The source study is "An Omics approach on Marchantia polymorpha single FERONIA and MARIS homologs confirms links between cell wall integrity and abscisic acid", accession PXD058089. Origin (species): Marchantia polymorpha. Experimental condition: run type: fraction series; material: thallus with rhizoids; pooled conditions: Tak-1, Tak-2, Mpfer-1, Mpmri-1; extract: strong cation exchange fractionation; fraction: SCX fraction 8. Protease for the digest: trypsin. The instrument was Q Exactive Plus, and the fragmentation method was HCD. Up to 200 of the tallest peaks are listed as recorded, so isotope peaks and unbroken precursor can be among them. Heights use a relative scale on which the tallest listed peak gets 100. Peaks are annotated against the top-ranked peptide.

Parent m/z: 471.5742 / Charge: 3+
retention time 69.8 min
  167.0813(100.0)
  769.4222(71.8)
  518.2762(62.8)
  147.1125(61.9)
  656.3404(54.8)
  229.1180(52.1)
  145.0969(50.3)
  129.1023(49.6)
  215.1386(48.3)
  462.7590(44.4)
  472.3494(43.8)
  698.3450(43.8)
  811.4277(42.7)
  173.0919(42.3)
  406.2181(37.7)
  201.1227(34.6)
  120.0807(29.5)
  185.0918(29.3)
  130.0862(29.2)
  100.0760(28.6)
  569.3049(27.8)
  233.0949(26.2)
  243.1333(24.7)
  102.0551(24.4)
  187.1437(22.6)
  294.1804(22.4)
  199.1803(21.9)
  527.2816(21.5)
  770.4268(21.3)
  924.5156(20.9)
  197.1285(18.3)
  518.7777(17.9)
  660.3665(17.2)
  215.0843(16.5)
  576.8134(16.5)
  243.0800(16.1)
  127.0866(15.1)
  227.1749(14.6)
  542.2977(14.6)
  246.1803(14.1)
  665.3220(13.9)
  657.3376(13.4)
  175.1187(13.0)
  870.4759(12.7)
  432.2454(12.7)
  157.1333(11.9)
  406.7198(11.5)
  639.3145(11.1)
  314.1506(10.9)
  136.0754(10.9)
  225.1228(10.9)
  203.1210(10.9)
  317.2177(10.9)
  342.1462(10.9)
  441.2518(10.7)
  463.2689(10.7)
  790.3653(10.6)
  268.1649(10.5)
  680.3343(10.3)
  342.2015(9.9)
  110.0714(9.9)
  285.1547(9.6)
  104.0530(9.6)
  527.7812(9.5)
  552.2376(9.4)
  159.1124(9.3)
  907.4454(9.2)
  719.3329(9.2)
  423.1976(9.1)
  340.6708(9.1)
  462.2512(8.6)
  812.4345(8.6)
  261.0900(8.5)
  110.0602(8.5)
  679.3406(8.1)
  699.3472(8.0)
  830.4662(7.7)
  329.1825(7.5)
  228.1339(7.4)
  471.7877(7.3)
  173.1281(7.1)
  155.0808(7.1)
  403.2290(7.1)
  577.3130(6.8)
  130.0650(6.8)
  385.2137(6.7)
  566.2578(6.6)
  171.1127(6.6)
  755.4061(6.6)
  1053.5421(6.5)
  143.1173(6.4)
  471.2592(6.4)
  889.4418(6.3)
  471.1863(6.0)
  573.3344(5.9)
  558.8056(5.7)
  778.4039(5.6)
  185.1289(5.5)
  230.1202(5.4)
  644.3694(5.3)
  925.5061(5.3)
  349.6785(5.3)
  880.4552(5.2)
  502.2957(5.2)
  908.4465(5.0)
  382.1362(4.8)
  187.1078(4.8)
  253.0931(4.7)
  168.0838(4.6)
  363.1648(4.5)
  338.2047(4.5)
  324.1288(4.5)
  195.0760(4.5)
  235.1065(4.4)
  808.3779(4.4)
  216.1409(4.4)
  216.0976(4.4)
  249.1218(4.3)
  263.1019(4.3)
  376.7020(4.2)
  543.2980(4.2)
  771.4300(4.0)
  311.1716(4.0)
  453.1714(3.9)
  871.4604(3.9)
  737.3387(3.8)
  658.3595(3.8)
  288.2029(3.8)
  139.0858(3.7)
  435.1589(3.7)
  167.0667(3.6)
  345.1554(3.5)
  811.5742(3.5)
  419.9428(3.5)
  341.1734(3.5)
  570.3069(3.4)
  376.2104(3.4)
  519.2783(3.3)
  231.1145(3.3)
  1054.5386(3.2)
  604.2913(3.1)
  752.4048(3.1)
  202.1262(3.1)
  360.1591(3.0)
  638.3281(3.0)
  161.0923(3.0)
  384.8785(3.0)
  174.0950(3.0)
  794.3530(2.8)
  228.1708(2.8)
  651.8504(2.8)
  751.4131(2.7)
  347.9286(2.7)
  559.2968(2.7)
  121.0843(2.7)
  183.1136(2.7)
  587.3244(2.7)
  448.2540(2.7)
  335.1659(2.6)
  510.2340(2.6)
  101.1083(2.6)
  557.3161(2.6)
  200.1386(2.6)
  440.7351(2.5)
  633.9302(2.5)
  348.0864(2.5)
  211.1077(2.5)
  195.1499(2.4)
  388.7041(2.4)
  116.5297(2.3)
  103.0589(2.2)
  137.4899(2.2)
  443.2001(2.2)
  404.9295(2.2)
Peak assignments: {"147.1125": "y1", "246.1803": "y2", "317.2177": "y3", "159.1124": "y3++", "432.2454": "y4", "569.3049": "y5", "285.1547": "y5++", "698.3450": "y6", "349.6785": "y6++", "811.4277": "y7", "406.2181": "y7++", "924.5156": "y8", "462.7590": "y8++", "527.2816": "y9++", "576.8134": "y10++", "384.8785": "y10+++", "261.0900": "b2", "360.1591": "b3", "129.1023": "y1-H2O", "130.0862": "y1-NH3", "228.1708": "y2-H2O", "680.3343": "y6-H2O", "340.6708": "y6-H2O++", "518.2762": "y9-H2O++", "243.0800": "b2-H2O", "342.1462": "b3-H2O", "102.0551": "a1", "233.0949": "a2", "324.1288": "HDA internal", "342.2015": "VEL internal", "382.1362": "EHD internal", "423.1976": "HDAV internal", "453.1714": "EHDA internal", "101.1083": "immonium K", "104.0530": "immonium M", "110.0714": "immonium H", "103.0589": "a1 isotope", "341.1734": "y6-H2O++ isotope", "406.7198": "y7++ isotope", "518.7777": "y9-H2O++ isotope", "519.2783": "y9-H2O++ 2nd isotope", "527.7812": "y9++ isotope", "570.3069": "y5 isotope", "577.3130": "y10++ isotope", "699.3472": "y6 isotope", "812.4345": "y7 isotope"}
Best match: EMVELLEHDAVK
Conf.: high, 99%
Competing matches: n/a
Formula: C61H101N15O21S
Theoretical neutral mass: 1411.7017 Da
Error: -0.7 ppm
Share of listed intensity explained: 36%
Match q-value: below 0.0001
Observed mass: 1411.701 Da
Residues whose order the peaks leave open: E1-M2